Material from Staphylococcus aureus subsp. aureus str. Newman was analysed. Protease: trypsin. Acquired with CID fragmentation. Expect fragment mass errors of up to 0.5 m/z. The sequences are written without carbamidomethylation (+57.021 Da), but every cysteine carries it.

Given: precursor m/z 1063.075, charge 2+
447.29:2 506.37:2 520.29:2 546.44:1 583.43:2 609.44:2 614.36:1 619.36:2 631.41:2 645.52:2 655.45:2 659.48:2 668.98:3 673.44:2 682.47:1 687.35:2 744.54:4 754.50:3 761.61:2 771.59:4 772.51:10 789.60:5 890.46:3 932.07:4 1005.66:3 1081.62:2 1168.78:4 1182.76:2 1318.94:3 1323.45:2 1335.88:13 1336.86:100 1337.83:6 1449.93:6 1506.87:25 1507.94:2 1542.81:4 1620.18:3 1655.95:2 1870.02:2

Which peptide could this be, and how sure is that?
YVNELGLPAYDAHVLTLTK(+8.01) (confidence 0.99)

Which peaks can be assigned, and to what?
- 1336.86: y12
- 1506.87: y14
- 772.51: b7-17
- 1449.93: y13
- 1337.83: y12+i
- 789.60: b7
- 932.07: y17(2+)
- 1542.81: b14
- 771.59: b7-18
- 1168.78: y10
- 1318.94: y12-18
- 1620.18: y15
- 1005.66: y9
- 668.98: y12(2+)
- 659.48: b6-17
- 1507.94: y14+i
- 583.43: y5
- 619.36: b5
- 1655.95: b15
- 1870.02: b17

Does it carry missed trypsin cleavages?
Missed sites: 0.

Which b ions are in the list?
b5, b7, b14, b15 and b17.

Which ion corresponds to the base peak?
At m/z 1336.86 the ion is y12, which denotes the last 12 residues (PAYDAHVLTLTK), charge 1+.